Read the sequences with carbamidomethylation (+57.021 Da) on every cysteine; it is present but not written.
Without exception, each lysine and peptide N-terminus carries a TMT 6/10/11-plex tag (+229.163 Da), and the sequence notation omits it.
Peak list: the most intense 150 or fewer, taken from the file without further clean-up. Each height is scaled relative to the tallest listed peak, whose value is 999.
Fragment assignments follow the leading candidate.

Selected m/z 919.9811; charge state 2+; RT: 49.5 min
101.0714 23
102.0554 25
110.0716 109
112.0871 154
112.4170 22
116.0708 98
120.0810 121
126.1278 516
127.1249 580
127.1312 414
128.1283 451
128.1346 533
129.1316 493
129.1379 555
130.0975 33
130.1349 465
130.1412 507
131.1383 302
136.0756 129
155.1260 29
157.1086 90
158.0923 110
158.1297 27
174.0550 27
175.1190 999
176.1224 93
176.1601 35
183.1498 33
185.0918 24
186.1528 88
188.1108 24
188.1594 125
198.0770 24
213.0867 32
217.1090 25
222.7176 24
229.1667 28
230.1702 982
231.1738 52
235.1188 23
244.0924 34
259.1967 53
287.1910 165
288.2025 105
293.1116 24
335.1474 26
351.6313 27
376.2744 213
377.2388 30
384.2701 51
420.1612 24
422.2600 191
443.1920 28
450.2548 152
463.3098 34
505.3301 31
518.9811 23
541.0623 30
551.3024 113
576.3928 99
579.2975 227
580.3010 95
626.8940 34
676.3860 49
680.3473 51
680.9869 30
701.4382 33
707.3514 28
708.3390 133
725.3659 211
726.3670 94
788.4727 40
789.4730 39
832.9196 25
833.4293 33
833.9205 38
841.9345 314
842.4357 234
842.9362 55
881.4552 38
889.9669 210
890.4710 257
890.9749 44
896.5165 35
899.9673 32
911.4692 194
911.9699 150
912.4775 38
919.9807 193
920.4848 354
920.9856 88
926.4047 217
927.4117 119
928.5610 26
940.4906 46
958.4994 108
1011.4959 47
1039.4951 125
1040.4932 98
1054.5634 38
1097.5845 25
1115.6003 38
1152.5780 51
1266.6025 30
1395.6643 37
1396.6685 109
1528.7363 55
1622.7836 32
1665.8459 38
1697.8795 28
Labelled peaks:
175.1190,y1
287.1910,b1
450.2548,b2
579.2975,b3
708.3390,b4
926.4047,b5
1039.4951,b6
1152.5780,b7
1395.6643,b9
832.9196,b11++
157.1086,y1-H2O
158.0923,y1-NH3
259.1967,a1
422.2600,a2
551.3024,a3
680.3473,a4
1011.4959,a6
911.4692,parent-NH3++
919.9807,parent++
102.0554,imm. E
112.0871,imm. R-NH3
136.0756,imm. Y
230.1702,cleaved tag
126.1278,tag reporter
127.1249,tag reporter
127.1312,tag reporter
128.1283,tag reporter
128.1346,tag reporter
129.1316,tag reporter
129.1379,tag reporter
130.1349,tag reporter
130.1412,tag reporter
131.1383,tag reporter
176.1224,y1 isotope
231.1738,cleaved tag isotope
580.3010,b3 isotope
911.9699,parent-NH3++ isotope
912.4775,parent-NH3++ 2nd isotope
920.4848,parent++ isotope
920.9856,parent++ 2nd isotope
927.4117,b5 isotope
1040.4932,b6 isotope
Best hit: GYEEW(+31.99)LLNEIRR
Estimated probability: 90%
Alternative assignments: nothing close
Modified residues: dioxidation on W5 | Chemical formula: C79[13C]4H128N21[15N]O25 | Error: -2.7 ppm | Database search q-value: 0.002 | Residues whose order the peaks leave open: N8-E9, I10-R11

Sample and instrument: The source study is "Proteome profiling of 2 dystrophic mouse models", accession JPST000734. Sample: Mus musculus. Conditions of this sample: strain: C57BL/6 background; material: tibialis anterior muscle; health: mixed: healthy and Duchenne muscular dystrophy models; multiplexed genotypes: wild type, mdx, mdx52 (3 mice each); fraction: IEF fraction 67. Digestion enzyme: trypsin. The instrument in this experiment was Q Exactive; ions were fragmented by HCD.